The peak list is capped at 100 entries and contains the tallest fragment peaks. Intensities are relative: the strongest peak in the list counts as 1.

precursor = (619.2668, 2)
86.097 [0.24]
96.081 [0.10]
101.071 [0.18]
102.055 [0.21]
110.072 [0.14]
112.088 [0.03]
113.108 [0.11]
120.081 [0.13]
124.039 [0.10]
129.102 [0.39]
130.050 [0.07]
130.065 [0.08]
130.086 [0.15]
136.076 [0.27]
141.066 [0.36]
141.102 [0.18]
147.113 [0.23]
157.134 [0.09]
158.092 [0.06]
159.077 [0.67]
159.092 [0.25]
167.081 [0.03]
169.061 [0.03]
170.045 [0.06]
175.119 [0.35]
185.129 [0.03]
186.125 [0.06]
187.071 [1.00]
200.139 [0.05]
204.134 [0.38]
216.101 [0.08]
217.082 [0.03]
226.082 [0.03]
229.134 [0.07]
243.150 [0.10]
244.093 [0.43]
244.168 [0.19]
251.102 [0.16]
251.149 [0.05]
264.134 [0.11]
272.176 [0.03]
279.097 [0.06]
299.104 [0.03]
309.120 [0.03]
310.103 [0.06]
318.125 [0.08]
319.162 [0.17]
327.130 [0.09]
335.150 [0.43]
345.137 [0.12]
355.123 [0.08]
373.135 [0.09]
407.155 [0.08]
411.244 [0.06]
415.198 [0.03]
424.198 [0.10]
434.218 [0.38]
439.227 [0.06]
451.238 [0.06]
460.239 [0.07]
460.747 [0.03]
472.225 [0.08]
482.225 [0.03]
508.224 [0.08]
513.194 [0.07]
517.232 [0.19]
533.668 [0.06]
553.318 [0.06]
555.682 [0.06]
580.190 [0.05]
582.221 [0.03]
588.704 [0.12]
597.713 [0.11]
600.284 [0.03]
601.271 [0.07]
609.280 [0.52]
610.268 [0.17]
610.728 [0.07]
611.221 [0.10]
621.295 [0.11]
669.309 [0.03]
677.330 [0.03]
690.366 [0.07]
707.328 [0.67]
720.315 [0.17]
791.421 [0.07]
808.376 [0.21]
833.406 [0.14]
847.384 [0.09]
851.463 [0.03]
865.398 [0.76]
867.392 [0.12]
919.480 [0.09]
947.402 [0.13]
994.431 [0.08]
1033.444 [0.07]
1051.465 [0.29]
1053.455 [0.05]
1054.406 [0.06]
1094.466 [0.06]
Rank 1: GEGEGTSWVC(cam)R
Estimated confidence: 99%
Other contenders: none
Mods: carbamidomethylation on C10
Chemical formula: C50H76N16O19S
Share of listed intensity explained: 46%
From protein: PHD finger protein 1 (PHF1, O43189)
Position in protein: 127-137
Measured neutral mass: 1236.519 Da
Order taken from the database: G1-E2, S7-W8
Fragment matches: 175.119 is y1 | 335.150 is y2 | 434.218 is y3 | 707.328 is y5 | 808.376 is y6 | 865.398 is y7 | 1051.465 is y9 | 187.071 is b2 | 244.093 is b3 | 373.135 is b4 | 158.092 is y1-NH3 | 318.125 is y2-NH3 | 847.384 is y7-H2O | 424.198 is y7-H2O(2+) | 1033.444 is y9-H2O | 517.232 is y9-H2O(2+) | 169.061 is b2-H2O | 226.082 is b3-H2O | 355.123 is b4-H2O | 513.194 is b6-H2O | 159.077 is a2 | 345.137 is a4 | 102.055 is immonium E | 112.088 is immonium R-NH3 | 159.092 is immonium W

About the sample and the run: The biological source of the sample is Homo sapiens. Experimental condition: material: peripheral blood mononuclear cell nuclear extract; treatment: none (nuclear proteome); extract: nuclear extract, FASP digest; method: label-free, SAX fractionation; fraction: SAX pH 8. Fragmentation mode: HCD.